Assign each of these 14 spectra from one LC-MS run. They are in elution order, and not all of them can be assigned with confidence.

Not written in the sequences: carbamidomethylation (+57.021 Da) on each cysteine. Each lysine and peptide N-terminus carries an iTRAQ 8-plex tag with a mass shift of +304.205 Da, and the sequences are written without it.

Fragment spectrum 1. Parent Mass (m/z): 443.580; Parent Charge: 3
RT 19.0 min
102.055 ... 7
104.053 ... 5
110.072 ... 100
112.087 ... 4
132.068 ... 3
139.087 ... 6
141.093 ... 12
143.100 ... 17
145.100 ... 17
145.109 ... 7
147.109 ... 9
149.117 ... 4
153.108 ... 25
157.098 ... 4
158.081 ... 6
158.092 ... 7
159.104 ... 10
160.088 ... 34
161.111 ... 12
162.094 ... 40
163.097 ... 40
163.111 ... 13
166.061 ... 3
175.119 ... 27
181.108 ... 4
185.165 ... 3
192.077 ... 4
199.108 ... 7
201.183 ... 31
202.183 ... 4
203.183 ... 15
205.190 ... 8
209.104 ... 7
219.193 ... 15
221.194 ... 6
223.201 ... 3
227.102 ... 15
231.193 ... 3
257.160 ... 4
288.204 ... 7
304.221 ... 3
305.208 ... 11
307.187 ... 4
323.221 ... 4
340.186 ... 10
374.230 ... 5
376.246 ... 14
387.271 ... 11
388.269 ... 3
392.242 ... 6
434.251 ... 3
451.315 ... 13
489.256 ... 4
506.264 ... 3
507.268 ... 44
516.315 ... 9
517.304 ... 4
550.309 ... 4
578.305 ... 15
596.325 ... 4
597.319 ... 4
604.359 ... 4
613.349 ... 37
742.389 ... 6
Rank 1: SDAHPELVR selected as M+1 0.99
From protein: KN motif and ankyrin repeat domain-containing protein 2 (KANK2, Q63ZY3)
Identified fragments: immonium E (102.055), immonium H (110.072), immonium R-NH3 (112.087), y1-NH3 (158.092), y1 (175.119), y2-NH3 (257.160), y5++ (307.187), int. PEL (340.186), y3 (387.271), b1 (392.242), b2-H2O (489.256), b2 (507.268), y4 (516.315), a3 (550.309), b3 (578.305)

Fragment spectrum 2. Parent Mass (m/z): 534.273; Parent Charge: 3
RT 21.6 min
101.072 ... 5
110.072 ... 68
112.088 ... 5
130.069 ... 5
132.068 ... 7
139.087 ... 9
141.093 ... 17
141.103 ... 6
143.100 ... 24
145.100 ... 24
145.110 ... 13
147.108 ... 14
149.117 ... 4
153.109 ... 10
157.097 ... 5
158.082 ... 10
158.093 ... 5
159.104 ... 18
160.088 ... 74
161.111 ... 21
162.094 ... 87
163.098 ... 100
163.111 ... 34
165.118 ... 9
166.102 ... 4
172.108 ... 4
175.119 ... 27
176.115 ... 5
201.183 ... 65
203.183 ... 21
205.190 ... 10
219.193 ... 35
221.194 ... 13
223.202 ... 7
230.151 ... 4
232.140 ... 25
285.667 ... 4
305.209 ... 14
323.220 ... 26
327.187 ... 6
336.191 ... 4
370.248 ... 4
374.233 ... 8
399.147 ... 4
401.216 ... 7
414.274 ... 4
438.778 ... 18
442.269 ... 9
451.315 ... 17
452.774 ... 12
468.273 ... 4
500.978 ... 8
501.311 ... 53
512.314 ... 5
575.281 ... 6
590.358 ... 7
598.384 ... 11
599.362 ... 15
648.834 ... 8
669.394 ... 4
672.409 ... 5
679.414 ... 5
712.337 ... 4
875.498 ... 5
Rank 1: HQTFAHEVDGR 0.65 / none of these 0.35
Identified fragments: immonium Q (101.072), immonium H (110.072), immonium R-NH3 (112.088), y1-NH3 (158.093), y1 (175.119), y2 (232.140), b2++ (285.667), b3-H2O++ (327.187), b3++ (336.191), b4-NH3++ (401.216), a1 (414.274), b1 (442.269), y5 (575.281), y6 (712.337)

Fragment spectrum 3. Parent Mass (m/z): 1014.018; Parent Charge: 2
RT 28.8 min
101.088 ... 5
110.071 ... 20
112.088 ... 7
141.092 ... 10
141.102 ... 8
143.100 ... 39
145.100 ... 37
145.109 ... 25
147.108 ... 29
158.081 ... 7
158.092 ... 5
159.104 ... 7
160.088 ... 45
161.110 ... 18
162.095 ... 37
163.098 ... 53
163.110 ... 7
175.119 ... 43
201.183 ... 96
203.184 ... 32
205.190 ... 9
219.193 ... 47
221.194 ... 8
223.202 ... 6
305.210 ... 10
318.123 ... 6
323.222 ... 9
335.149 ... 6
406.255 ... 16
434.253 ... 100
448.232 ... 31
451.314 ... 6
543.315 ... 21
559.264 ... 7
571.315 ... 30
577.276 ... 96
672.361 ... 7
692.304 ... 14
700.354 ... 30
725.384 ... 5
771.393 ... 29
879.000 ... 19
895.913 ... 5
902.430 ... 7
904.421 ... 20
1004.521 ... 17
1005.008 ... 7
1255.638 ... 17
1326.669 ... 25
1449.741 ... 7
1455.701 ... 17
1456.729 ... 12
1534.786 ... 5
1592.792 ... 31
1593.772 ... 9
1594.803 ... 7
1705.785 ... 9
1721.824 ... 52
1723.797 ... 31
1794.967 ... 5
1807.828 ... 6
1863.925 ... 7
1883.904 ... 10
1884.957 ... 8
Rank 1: EHEAMKDELCR selected as M+1 0.99
From protein: Microfibrillar-associated protein 5 (MFAP5, Q13361)
Identified fragments: immonium H (110.071), immonium R-NH3 (112.088), y1-NH3 (158.092), y1 (175.119), intact tag (305.210), y2-NH3 (318.123), y2 (335.149), a1 (406.255), b1 (434.253), y3 (448.232), a2 (543.315), y4-H2O (559.264), b2 (571.315), y4 (577.276), a3 (672.361), y5 (692.304), b3 (700.354), b7++ (725.384), b4 (771.393), b5 (902.430), parent-H2O++ (1004.521), parent-NH3++ (1005.008), y7 (1255.638), y8 (1326.669), b7 (1449.741), y9 (1455.701), y10 (1592.792)

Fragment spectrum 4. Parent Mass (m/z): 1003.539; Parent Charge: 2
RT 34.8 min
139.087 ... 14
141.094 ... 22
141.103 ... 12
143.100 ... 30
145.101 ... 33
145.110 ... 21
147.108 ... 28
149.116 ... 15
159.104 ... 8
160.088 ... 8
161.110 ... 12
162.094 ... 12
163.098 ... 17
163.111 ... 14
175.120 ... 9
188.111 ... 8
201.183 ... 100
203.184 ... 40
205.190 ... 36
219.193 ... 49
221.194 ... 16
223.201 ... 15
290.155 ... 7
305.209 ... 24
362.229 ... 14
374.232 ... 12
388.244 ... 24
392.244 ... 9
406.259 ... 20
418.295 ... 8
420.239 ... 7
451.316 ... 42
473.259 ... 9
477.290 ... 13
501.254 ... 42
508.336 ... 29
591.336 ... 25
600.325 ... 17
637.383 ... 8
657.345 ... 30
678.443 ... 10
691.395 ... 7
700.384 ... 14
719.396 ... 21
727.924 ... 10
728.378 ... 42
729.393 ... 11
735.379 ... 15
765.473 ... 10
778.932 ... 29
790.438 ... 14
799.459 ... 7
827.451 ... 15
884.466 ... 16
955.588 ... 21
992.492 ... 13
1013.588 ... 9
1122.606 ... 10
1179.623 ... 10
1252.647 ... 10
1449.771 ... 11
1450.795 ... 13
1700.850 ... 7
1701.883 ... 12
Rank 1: TANQASDTFSGIGK selected as M+1 0.99
From protein: Adipogenesis regulatory factor (ADIRF, Q15847)
Identified fragments: intact tag (305.209), b1 (406.259), y1 (451.316), b2 (477.290), y2 (508.336), b3 (591.336), y4 (678.443), b4 (719.396), y5 (765.473), b5 (790.438), b7 (992.492), y7 (1013.588)

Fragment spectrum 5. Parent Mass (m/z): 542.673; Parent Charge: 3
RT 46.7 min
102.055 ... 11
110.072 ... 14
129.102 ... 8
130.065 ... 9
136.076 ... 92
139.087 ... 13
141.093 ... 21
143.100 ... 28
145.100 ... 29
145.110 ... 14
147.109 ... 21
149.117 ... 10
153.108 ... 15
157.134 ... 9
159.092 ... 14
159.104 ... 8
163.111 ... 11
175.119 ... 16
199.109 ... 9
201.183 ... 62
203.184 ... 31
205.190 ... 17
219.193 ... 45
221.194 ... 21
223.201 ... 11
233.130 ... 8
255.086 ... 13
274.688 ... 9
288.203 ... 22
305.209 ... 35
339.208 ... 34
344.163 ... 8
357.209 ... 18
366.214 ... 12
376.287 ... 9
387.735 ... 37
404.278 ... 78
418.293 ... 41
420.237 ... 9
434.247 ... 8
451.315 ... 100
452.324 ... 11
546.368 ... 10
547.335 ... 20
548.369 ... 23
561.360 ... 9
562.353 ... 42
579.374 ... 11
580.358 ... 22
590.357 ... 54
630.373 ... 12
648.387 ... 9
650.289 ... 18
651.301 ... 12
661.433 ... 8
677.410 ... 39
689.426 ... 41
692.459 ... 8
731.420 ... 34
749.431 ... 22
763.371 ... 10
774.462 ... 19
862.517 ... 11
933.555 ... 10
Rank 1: LETTLALQK selected as M+1 0.99
From protein: Spectrin beta chain, erythrocytic (SPTB, P11277)
Identified fragments: immonium E (102.055), intact tag (305.209), b1 (418.293), y1 (451.315), b2 (547.335), y2-H2O (561.360), y2-NH3 (562.353), y2 (579.374), b3-H2O (630.373), b3 (648.387), y3 (692.459), b4-H2O (731.420), b4 (749.431), b5 (862.517), b6 (933.555)

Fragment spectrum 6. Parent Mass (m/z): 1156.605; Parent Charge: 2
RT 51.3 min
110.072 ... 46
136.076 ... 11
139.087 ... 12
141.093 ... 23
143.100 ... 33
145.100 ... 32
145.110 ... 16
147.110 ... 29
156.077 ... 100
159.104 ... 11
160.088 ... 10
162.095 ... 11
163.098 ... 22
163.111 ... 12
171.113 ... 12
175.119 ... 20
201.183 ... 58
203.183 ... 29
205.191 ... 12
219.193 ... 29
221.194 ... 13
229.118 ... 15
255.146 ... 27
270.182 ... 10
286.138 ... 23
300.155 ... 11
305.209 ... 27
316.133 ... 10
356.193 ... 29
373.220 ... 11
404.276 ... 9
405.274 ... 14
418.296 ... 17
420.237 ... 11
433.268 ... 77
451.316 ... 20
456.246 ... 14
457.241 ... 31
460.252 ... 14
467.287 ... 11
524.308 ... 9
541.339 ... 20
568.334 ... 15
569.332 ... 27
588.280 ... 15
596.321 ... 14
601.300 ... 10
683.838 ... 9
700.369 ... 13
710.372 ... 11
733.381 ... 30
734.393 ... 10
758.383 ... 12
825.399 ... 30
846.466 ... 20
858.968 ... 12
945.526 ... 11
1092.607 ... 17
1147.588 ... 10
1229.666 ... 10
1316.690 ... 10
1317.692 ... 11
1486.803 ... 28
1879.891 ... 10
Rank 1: QYNDGLSHFVISSVSPTR selected as M+1 0.99
From protein: Laminin subunit alpha-4 (LAMA4, Q16363)
Identified fragments: immonium H (110.072), immonium Y (136.076), y1 (175.119), int. DGL (286.138), y3-NH3 (356.193), y3 (373.220), a1 (405.274), b1 (433.268), y4 (460.252), a2 (568.334), a2 iso1 (569.332), b9++ (683.838), b3 (710.372), y7 (733.381), b4 (825.399), y8 (846.466), y9 (945.526), y10 (1092.607), parent-NH3++ (1147.588), y11 (1229.666), y12 (1316.690), y12 iso1 (1317.692), y14 (1486.803)

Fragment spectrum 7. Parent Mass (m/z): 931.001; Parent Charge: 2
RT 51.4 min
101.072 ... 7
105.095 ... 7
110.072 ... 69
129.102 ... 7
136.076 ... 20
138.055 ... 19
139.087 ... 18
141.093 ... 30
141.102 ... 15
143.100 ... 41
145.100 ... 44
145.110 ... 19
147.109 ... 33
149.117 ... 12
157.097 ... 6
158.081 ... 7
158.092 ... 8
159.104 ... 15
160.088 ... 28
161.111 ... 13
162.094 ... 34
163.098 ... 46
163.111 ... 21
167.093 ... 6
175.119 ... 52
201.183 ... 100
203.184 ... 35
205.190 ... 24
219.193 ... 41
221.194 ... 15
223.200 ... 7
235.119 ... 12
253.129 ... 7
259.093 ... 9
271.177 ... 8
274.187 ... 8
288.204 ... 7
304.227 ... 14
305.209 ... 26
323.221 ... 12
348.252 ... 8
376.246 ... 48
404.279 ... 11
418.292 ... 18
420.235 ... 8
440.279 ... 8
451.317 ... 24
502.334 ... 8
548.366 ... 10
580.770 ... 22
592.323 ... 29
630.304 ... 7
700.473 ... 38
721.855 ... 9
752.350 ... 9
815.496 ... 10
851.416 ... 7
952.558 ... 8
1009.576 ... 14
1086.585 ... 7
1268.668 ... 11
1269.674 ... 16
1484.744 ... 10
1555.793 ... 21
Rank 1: ATDCVGHDVVTLLR selected as M+1 0.99
From protein: Hexokinase-1 (HK1, P19367)
Identified fragments: immonium H (110.072), y1-NH3 (158.092), y1 (175.119), y2-NH3 (271.177), y2 (288.204), intact tag (305.209), a1 (348.252), b1 (376.246), y4 (502.334), b8++ (580.770), b3 (592.323), b9++ (630.304), y6 (700.473), b4 (752.350), y7 (815.496), b5 (851.416), y8 (952.558), y9 (1009.576), y11 (1268.668), y11 iso1 (1269.674), y13 (1484.744)

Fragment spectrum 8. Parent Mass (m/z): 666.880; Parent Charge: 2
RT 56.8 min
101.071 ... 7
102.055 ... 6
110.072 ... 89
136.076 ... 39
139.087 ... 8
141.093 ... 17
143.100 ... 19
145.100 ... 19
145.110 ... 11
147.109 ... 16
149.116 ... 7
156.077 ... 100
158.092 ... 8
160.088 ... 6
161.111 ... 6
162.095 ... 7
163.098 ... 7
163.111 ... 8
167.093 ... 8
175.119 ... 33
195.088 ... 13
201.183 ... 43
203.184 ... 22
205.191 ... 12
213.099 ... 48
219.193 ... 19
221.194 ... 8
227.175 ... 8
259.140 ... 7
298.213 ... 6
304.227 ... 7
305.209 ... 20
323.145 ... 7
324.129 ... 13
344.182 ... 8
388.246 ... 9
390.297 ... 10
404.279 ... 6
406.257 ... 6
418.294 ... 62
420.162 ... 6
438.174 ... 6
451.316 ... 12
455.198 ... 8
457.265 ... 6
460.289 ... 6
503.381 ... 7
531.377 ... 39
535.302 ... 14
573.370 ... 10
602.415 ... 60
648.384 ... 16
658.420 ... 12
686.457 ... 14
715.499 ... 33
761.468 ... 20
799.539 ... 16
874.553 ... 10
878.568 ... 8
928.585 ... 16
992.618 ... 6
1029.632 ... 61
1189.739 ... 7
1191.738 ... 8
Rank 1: LLALYNQGH 0.99
From protein: Synaptic vesicle membrane protein VAT-1 homolog (VAT1, Q99536)
Identified fragments: immonium Q (101.071), immonium H (110.072), immonium Y (136.076), y1 (156.077), y2-H2O (195.088), y2 (213.099), int. LAL (298.213), intact tag (305.209), y3-H2O (323.145), y3-NH3 (324.129), a1 (390.297), b1 (418.294), y4-NH3 (438.174), y4 (455.198), a2 (503.381), b2 (531.377), b3 (602.415), b4 (715.499), b5 (878.568), b6 (992.618)

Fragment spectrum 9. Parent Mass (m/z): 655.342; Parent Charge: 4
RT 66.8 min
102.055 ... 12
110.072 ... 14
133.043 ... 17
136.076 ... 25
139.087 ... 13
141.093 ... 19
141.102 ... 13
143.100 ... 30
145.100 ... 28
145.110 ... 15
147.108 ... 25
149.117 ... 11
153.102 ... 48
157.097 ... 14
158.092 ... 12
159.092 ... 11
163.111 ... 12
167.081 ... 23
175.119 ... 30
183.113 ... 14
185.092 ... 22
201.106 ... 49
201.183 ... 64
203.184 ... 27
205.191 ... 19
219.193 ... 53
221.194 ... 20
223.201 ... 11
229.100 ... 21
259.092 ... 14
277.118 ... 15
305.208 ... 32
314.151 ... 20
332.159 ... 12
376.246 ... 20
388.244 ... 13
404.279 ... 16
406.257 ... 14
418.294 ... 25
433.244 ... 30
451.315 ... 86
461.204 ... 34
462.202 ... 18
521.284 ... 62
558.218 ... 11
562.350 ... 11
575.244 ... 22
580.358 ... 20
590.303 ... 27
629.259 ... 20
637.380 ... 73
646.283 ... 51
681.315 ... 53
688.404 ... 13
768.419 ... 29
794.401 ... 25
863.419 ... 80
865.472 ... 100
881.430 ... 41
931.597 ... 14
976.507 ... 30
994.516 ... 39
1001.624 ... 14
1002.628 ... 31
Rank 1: TDCLSLPSFENAIPMGEK selected as M+1 0.95
From protein: Complement factor H (CFH, P08603)
Identified fragments: immonium E (102.055), immonium C(cam) (133.043), int. PSF-H2O (314.151), int. PSF (332.159), b1 (406.257), y5++ (433.244), y1 (451.315), int. PSFE (461.204), b2 (521.284), y2-H2O (562.350), int. PSFEN (575.244), y2 (580.358), y3 (637.380), int. PSFENA (646.283), b3 (681.315), y4 (768.419), b4 (794.401), b5-H2O (863.419), y5 (865.472), b5 (881.430), b6-H2O (976.507), b6 (994.516)

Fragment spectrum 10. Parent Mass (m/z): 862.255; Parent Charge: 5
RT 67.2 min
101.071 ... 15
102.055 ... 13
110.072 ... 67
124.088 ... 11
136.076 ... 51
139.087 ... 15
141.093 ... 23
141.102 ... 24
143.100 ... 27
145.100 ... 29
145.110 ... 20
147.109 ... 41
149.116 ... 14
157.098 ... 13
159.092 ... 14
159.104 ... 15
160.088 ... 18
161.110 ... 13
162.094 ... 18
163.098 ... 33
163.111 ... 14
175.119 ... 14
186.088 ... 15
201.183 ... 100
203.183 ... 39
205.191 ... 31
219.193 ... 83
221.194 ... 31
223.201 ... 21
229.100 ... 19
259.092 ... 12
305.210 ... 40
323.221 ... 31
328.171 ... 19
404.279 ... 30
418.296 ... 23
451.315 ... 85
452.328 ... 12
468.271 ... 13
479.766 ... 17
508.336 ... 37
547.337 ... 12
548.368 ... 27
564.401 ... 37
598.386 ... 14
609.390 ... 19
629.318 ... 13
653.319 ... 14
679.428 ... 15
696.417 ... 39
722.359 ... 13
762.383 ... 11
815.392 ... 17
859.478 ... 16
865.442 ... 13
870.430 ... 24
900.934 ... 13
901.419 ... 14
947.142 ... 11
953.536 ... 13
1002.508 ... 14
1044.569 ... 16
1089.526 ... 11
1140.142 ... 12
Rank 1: FHEFHSPALEDADFDNKPMVLLVGQYSTGK selected as M+2 0.85 / FHEFHSPALEDADFDN(deam)KPMVLLVGQYSTGK selected as M+1 0.05
Identified fragments (best match): immonium Q (101.071), immonium E (102.055), immonium H (110.072), immonium Y (136.076), intact tag (305.210), int. PMV (328.171), y1 (451.315), y2 (508.336), y3 (609.390), b8++ (629.318), y4 (696.417), y5 (859.478), b4 (865.442), b17+++ (870.430), b13++ (900.934), b5 (1002.508), y7 (1044.569), b6 (1089.526)

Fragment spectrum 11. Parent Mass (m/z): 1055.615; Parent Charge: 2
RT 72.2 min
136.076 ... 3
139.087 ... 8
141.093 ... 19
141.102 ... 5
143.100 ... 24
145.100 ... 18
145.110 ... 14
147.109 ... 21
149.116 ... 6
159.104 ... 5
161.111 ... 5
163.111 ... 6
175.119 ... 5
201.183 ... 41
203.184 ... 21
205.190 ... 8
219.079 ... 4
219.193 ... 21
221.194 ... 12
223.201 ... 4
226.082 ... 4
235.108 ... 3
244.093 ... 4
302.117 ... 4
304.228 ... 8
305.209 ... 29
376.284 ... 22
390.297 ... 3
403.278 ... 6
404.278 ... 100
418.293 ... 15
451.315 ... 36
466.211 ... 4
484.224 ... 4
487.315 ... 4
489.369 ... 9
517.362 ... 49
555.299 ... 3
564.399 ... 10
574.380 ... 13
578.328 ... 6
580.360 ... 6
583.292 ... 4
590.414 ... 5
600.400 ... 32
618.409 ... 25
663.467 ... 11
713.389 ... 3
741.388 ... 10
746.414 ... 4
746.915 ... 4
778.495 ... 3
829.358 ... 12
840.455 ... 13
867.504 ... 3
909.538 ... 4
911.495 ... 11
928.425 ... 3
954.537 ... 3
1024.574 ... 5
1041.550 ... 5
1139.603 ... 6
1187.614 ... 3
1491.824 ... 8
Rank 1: VLTPPMGTVMDVLK selected as M+1 0.99
From protein: Transforming growth factor-beta-induced protein ig-h3 (TGFBI, Q15582)
Identified fragments: intact tag (305.209), a1 (376.284), b1 (404.278), y1 (451.315), a2 (489.369), b2 (517.362), y2 (564.399), int. PPMGTV (583.292), a3 (590.414), b3-H2O (600.400), b3 (618.409), y3 (663.467), y11++ (746.414), y11++ iso1 (746.915), y4 (778.495), y5 (909.538), y11 (1491.824)

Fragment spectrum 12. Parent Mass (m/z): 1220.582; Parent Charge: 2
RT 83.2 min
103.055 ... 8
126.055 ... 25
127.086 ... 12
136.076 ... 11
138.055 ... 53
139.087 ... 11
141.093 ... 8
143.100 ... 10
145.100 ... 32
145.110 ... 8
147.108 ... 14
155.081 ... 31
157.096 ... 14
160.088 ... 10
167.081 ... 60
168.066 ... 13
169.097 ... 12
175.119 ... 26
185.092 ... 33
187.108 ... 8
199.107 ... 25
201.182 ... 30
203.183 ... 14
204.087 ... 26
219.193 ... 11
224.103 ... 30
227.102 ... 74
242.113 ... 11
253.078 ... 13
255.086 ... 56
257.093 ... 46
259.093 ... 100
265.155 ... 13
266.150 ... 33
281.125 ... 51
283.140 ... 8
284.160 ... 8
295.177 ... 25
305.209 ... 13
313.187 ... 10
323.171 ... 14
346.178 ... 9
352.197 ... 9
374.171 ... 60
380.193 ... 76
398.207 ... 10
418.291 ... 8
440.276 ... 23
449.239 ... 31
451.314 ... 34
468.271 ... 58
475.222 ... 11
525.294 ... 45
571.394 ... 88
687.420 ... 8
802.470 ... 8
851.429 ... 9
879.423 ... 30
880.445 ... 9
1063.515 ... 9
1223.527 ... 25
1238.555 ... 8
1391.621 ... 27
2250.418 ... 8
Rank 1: YGPPCPSCPAPEFLGGPSVF 0.85 / none of these 0.15
From protein: Immunoglobulin heavy constant gamma 4 (IGHG4, P01861)
Identified fragments: immonium Y (136.076), y2 (265.155), intact tag (305.209), a1 (440.276), y4 (449.239), b1 (468.271), b2 (525.294), a5 (851.429), b5 (879.423), b7 (1063.515), b8 (1223.527), b10 (1391.621)

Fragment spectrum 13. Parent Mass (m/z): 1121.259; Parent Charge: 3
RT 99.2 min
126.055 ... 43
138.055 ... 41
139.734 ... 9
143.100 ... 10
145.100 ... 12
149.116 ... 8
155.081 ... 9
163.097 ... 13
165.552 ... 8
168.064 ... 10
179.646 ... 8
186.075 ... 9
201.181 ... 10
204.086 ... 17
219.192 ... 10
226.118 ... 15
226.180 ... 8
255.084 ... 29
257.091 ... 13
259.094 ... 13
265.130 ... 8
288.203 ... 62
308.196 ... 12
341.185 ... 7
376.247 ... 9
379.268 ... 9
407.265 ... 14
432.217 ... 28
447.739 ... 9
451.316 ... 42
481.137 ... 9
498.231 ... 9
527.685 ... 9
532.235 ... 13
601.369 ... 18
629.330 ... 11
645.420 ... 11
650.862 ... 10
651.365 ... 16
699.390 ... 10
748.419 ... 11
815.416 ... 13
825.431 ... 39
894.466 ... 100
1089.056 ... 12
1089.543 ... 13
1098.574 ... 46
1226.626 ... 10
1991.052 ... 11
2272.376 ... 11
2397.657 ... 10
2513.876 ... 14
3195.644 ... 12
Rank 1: ASGSFAPISQTPPSFSPPPPLVPPAPEDLR selected as M+1 0.50 / ASGSFAPISQ(deam)TPPSFSPPPPLVPPAPEDLR 0.05 / none of these 0.45
Identified fragments (best match): y2 (288.203), int. PPL (308.196), b1 (376.247), int. PPLV (407.265), y8++ (447.739), int. PPPPLV (601.369), y5 (629.330), y12++ (650.862), y12++ iso1 (651.365), y13++ (699.390), b6 (825.431), y8 (894.466)

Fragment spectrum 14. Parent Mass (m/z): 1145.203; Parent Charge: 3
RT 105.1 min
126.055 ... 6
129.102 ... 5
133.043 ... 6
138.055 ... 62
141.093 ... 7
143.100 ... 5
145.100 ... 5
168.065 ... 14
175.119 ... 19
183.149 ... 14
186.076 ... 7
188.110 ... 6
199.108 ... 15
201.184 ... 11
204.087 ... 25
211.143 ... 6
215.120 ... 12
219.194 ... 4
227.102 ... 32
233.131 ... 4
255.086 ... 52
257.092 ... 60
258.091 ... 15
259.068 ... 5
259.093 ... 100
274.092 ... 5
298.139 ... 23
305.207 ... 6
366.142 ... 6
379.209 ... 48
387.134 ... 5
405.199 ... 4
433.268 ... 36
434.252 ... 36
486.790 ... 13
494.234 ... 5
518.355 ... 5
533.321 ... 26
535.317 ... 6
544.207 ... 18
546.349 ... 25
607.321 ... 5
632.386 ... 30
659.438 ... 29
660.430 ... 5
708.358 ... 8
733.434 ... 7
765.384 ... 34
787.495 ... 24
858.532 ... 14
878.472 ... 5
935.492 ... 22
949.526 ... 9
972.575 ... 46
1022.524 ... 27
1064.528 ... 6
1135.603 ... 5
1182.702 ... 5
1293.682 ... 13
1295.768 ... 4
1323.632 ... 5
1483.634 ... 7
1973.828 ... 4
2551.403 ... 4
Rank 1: EVVTSEDGSDCPEAMDLGTLSGIGTLDGFR selected as M+1 0.99
From protein: Fibrinogen alpha chain (FGA, P02671)
Identified fragments: immonium C(cam) (133.043), y1 (175.119), int. PEA (298.139), y3 (379.209), int. CPE (387.134), b1 (434.252), y4 (494.234), b2 (533.321), int. PEAMD (544.207), y5 (607.321), b3 (632.386), y6 (708.358), b4 (733.434), y7 (765.384), y8 (878.472), y9 (935.492), b6 (949.526), y10 (1022.524), b7 (1064.528), y11 (1135.603), y13 (1293.682), b10 (1323.632), b11 (1483.634)

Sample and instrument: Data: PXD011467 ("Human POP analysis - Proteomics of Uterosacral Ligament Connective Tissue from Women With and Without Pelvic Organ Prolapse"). Sample from Homo sapiens. Experimental condition: material: uterosacral ligament connective tissue. Digestion enzyme: trypsin. The peptides were measured on Q Exactive.